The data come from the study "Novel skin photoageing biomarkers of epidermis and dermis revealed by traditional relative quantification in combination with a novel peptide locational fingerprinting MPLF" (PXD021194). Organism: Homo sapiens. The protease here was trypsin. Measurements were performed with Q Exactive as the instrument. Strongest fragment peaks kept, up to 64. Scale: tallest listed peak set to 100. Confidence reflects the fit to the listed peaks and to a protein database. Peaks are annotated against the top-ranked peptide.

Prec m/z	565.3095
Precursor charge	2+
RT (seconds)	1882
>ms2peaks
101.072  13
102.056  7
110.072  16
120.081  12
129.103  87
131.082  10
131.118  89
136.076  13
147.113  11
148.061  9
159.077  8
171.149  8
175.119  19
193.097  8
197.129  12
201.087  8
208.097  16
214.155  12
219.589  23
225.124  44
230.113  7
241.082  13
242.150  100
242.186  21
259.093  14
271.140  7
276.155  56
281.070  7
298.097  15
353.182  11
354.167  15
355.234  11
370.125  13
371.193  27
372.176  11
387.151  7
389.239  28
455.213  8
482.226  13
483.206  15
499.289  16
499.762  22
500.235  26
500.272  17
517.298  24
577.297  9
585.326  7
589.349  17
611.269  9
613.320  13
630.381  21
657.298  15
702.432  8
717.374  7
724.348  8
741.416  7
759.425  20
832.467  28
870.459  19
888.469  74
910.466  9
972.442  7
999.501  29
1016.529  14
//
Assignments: 175.119 = y1 +R; 517.298 = y3 +RW; 630.381 = y4 +L; 759.425 = y5 +E; 888.469 = y6 +E; 1016.529 = y7 +Q; 242.150 = b2 +LQ; 371.193 = b3 +E; 500.235 = b4 +E; 613.320 = b5 +L; 499.289 = y3-H2O; 500.272 = y3-NH3; 741.416 = y5-H2O; 870.459 = y6-H2O; 999.501 = y7-NH3; 499.762 = y7-H2O++; 225.124 = b2-NH3; 353.182 = b3-H2O; 354.167 = b3-NH3; 482.226 = b4-H2O; 483.206 = b4-NH3; 214.155 = a2; 585.326 = a5; 241.082 = internal EE-H2O; 259.093 = internal EE; 372.176 = internal EEL; 387.151 = internal QEE; 101.072 = imm(Q); 102.056 = imm(E)
Leading candidate: LQEELRWR
Probability: 99%
Calculated monoisotopic mass: 1128.6040 Da
Intensity explained: 50%
Bonds covered: 6 of 7
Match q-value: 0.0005
Order not shown by the fragments: R6-W7